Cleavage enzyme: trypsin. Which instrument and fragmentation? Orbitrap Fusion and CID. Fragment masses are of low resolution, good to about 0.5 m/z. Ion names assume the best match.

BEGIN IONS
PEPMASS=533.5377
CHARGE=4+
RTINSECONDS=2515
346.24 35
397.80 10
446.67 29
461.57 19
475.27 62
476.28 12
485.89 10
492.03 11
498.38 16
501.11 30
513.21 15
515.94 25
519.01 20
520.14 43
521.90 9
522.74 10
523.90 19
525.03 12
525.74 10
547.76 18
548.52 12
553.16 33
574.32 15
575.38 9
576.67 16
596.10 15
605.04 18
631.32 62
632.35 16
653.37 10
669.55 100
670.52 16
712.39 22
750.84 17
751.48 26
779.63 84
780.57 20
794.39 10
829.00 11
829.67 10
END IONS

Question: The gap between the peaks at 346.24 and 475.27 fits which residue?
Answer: Observed 129.03, residue mass 129.04, matched to glutamate (E).

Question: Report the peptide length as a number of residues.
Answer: A total of 19 residues.

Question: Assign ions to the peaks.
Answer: y3 346.24; y4 475.27; y5 574.32; y6 631.32; y7 794.39; b9^2 498.38; b10^2 547.76; b11^2 605.04; b12^2 669.55; b13^2 750.84; b13^3 501.11; b14^2 779.63; b14^3 520.14; b15^2 829.00; b15^3 553.16; y4+i 476.28; y6+i 632.35

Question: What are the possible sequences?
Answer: RANAVRDVLVNEYGVEGNR
Match confidence: 99%

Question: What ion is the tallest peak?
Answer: At m/z 669.55 the ion is b12^2, which denotes the first 12 residues (RANAVRDVLVNE), charge 2+.

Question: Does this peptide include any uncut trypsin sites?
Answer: Missed cleavage count: 2; located after R1 and R6.

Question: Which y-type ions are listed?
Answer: y3, y4, y5, y6 and y7.